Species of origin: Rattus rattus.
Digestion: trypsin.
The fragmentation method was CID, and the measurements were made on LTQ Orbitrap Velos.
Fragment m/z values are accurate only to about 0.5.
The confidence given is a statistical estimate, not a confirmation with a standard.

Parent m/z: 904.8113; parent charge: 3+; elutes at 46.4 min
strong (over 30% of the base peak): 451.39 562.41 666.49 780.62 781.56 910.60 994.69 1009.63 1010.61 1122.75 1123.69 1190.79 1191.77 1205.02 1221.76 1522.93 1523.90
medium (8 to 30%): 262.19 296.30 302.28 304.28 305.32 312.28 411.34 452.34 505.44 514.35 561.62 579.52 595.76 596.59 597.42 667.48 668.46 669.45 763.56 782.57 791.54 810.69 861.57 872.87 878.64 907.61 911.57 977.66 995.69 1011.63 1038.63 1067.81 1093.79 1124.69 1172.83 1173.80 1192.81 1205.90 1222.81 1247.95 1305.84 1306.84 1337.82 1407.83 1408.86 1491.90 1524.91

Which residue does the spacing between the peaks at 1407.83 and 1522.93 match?
The gap comes to 115.10. The residue that fits is aspartate (D), residue mass 115.03.

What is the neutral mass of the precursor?
Neutral mass: 2711.412 Da; formula: (m/z − 1.00728) × 3.

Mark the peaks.
  451.39 y1
  579.52 y2
  666.49 y3
  780.62 y4
  994.69 y6
  1093.79 y7
  1190.79 y8
  1305.84 y9
  1491.90 y11
  668.46 b3
  910.60 b5
  1009.63 b6
  505.44 b6²⁺
  1122.75 b7
  1221.76 b8
  1407.83 b10
  1522.93 b11
  810.69 b12²⁺
  1067.81 b17²⁺
  878.64 y5-NH3
  977.66 y6-NH3
  1172.83 y8-H2O
  1173.80 y8-NH3
  763.56 b4-H2O or y4-NH3
  452.34 y1 isotope
  667.48 y3 isotope
  669.45 b3 isotope
  911.57 b5 isotope
  995.69 y6 isotope
  1010.61 b6 isotope
  1123.69 b7 isotope
  1191.77 y8 isotope
  1222.81 b8 isotope
  1306.84 y9 isotope
  1408.86 b10 isotope
  1523.90 b11 isotope

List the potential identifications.
(itraq8)-SM(ox)EIEVLVDADPVVDNSQK(itraq8)
Reliability: firm

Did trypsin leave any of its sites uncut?
The peptide contains none.

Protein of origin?
Cytosolic acyl coenzyme A thioester hydrolase (Acot7, Q64559, Rattus norvegicus), residues 304 to 322.

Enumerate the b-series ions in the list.
b3, b5, b6, b7, b8, b10, b11, b12 and b17.